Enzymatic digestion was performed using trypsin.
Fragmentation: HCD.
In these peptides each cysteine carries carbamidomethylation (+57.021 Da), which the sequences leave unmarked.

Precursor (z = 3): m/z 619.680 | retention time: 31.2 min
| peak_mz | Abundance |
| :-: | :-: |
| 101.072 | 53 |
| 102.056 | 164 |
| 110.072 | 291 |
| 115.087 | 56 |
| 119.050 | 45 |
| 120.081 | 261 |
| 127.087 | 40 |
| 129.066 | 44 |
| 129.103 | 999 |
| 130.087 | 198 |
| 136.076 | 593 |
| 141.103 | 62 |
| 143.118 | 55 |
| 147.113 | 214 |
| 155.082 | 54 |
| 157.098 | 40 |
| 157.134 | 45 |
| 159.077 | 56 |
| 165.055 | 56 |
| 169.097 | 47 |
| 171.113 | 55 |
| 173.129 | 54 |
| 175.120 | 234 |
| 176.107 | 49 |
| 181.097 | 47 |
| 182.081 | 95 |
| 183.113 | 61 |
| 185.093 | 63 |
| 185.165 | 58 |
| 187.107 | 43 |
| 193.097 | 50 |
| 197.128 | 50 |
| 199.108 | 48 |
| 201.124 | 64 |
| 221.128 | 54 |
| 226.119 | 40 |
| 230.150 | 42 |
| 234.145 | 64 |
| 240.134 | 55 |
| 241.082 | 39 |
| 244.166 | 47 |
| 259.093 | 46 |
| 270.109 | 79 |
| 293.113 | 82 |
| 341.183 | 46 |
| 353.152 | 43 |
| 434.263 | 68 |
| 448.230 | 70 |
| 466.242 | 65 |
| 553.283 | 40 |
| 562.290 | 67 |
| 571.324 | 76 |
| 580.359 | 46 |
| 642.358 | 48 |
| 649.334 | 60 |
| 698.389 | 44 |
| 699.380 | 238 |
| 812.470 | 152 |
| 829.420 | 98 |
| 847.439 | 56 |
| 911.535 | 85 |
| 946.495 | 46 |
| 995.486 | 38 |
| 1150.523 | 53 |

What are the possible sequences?
1) FTKGQSPTVVLGAHSLSK, probability 99%

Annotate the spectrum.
{"101.07": "imm. Q", "110.07": "imm. H", "120.08": "imm. F", "129.10": "y1-H2O", "130.09": "y1-NH3", "147.11": "y1", "221.13": "a2", "234.15": "y2", "341.18": "y7-H2O^2", "434.26": "y4", "571.32": "y5", "642.36": "y6", "649.33": "b6", "699.38": "y7", "812.47": "y8", "829.42": "b8-H2O", "847.44": "b8", "911.54": "y9", "946.50": "b9"}

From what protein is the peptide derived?
Granzyme K (GZMK, P49863), residues 72 to 89.